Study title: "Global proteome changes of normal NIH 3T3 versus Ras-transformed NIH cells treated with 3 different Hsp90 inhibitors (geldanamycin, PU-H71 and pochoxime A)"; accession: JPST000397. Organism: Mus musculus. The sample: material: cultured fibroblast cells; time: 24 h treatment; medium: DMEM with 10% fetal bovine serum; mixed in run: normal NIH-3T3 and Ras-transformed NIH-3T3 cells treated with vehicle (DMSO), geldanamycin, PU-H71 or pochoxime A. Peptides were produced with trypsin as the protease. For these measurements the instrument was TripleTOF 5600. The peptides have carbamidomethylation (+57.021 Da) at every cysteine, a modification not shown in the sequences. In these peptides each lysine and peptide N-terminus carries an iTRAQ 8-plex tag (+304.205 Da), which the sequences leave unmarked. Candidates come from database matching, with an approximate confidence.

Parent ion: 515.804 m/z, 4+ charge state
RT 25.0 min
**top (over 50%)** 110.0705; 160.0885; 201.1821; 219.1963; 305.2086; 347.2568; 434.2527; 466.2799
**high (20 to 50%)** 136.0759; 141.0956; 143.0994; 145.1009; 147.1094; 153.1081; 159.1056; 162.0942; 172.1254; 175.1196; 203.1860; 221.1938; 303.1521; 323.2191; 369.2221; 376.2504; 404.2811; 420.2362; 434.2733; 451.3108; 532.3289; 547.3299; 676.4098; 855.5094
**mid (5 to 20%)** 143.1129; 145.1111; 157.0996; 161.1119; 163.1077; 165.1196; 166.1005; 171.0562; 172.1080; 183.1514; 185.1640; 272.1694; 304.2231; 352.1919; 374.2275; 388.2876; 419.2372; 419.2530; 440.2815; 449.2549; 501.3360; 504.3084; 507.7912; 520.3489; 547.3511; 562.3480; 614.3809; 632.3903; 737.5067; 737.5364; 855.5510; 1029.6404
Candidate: ELFEKEPLPPPR
Est. probability: 99%
Runners-up: nothing close
Modifications: only the fixed ones; Calculated monoisotopic mass: 2059.1927 Da; Bonds covered: 7 of 11; Observed mass: 2059.187 Da; Order taken from the database: F3-E6, P7-L8
Fragment matches:
175.1196: y1
272.1694: y2
305.2086: tag ion
352.1919: y3-NH3
369.2221: y3
434.2527: b1
449.2549: y4-NH3
466.2799: y4
547.3299: b2
676.4098: y6